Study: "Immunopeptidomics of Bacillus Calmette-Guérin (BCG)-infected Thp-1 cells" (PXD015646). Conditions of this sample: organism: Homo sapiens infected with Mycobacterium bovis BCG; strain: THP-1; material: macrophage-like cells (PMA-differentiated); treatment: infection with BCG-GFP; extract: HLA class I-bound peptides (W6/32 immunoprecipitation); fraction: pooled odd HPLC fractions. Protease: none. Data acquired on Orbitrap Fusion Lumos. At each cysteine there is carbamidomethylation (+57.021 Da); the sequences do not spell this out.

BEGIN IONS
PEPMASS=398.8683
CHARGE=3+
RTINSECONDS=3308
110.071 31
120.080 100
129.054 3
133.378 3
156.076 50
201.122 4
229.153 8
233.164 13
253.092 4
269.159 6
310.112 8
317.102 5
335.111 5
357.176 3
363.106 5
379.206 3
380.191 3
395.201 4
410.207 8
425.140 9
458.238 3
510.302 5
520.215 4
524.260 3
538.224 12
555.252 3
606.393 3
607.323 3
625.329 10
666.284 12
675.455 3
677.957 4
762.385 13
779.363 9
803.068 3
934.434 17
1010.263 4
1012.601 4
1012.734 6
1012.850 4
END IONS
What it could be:
1) FLDGHDLQLH [0.99]
Modified residues: none | Molecular formula: C54H79N15O16 | Theoretical neutral mass: 1193.5829 Da | Backbone bonds with an ion: 8 of 9 | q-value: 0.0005 | From protein: Myocardin-related transcription factor A (MRTFA, Q969V6) | Protein positions: 917-926 | Measured neutral mass: 1193.583 Da | Residues whose order the peaks leave open: L7-Q8
Marked peaks: y1 at 156.076, y2 at 269.159, y4 at 510.302, y5 at 625.329, y6 at 762.385, y7²⁺ at 410.207, y8 at 934.434, y9²⁺ at 524.260, y3-H2O at 379.206, y3-NH3 at 380.191, y5-H2O at 607.323, a2 at 233.164, HD internal at 253.092, DGH internal at 310.112, DLQ internal at 357.176, DGHD internal at 425.140, imm. H at 110.071, imm. F at 120.080